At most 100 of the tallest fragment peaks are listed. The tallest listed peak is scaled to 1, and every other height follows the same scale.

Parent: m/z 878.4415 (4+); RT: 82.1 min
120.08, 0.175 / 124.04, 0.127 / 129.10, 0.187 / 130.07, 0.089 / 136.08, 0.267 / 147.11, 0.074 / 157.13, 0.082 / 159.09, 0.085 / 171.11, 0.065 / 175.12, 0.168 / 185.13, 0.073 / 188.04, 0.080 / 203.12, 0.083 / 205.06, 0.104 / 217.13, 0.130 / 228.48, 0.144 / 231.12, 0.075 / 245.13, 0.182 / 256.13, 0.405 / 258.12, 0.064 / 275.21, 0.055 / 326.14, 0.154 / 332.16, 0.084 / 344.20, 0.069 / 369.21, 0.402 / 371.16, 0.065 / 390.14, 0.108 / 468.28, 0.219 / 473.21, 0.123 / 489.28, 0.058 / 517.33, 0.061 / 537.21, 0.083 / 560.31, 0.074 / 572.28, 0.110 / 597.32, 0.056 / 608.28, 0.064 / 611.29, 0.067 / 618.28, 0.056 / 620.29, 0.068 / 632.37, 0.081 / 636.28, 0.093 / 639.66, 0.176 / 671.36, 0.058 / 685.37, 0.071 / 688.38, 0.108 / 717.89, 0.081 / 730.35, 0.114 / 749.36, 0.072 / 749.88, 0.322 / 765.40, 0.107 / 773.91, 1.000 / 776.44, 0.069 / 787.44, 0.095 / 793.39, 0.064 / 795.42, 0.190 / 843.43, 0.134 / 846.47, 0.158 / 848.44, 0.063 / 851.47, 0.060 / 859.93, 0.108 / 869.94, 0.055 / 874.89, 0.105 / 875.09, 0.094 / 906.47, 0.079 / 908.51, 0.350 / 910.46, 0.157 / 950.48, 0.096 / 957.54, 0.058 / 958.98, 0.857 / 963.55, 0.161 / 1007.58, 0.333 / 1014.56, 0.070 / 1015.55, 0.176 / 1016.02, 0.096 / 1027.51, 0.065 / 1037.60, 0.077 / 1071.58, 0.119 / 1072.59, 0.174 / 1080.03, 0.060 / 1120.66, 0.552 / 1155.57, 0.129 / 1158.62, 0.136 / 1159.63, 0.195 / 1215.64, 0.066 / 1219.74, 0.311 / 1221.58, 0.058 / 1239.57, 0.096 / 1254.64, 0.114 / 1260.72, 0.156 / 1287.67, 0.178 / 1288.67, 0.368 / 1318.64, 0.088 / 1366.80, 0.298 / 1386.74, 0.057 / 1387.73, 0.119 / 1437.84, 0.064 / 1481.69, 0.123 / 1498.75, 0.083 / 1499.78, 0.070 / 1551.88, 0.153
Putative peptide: LAQDDLHIMDSLELPTGDPQYLTELAHYRR, fairly confident, 90%
Mods: none
Chemical formula: C154H240N42O50S
Precursor mass error: +3.4 ppm
Share of listed intensity explained: 30%
From protein: Large ribosomal subunit protein uL4m (MRPL4, Q9BYD3)
Location: 182-211
Taxon: Homo sapiens
Peak labels: 175.12 y1 | 773.91 y12(2+) | 859.93 y14(2+) | 910.46 y15(2+) | 958.98 y16(2+) | 639.66 y16(3+) | 185.13 b2 | 906.47 b8 | 1239.57 b11 | 620.29 b11(2+) | 1481.69 b13 | 765.40 y12-NH3(2+) | 950.48 y16-NH3(2+) | 611.29 b11-H2O(2+) | 157.13 a2 | 256.13 internal-PTG | 369.21 internal-LPTG | 371.16 internal-PTGD | 136.08 imm. Y
Probably co-isolated: GM(ox)GGAFVLVLYDEIKK, 2+, precursor 878.47. Ions: 147.11 y1 | 205.06 b2 | 275.21 y2 | 517.33 y4 | 537.21 b6 | 636.28 b7 | 749.36 b8 | 795.42 y6 | 908.51 y7 | 1007.58 y8 | 1120.66 y9 | 1219.74 y10 | 1366.80 y11 | 1551.88 y14

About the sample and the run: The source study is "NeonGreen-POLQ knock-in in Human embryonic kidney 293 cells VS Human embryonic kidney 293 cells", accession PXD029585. Sample origin: Homo sapiens. The protein sample was treated with trypsin for digestion. These are HCD spectra acquired on Orbitrap Exploris 480.